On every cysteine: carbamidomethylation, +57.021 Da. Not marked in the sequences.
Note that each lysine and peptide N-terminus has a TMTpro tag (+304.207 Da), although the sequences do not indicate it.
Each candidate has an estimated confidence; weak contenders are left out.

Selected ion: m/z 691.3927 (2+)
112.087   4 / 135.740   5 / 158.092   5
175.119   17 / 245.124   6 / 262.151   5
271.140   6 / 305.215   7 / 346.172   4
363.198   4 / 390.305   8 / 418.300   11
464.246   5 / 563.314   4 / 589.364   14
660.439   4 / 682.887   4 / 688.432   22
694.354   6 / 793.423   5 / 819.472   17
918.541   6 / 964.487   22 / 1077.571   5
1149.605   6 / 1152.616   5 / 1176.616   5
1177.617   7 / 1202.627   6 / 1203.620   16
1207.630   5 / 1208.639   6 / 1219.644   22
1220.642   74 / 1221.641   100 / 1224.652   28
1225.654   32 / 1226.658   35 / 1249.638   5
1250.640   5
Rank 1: IGNVMVTTSR
Conf.: secure
Other contenders: none in contention
Mods: only the fixed ones
Elemental formula: C52[13C]7H105N15[15N]2O18S
Intensity explained: 33%
Cleavages seen: 8 of 9
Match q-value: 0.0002
Source protein: Late secretory pathway protein AVL9 homolog (AVL9, Q8NBF6)
Protein positions: 592-601
Protein's organism: Homo sapiens
Ion assignments:
ion	m/z
immonium R-NH3	112.087
y1-NH3	158.092
y1	175.119
y2-NH3	245.124
y2	262.151
internal GNV	271.140
intact tag	305.215
y3-NH3	346.172
y3	363.198
a1	390.305
b1	418.300
y4	464.246
y5	563.314
b3	589.364
a4	660.439
b4	688.432
y6	694.354
y7	793.423
b5	819.472
b6	918.541
y9	964.487

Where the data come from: Sample: Homo sapiens. Digestion was done with trypsin. Frag. method: HCD.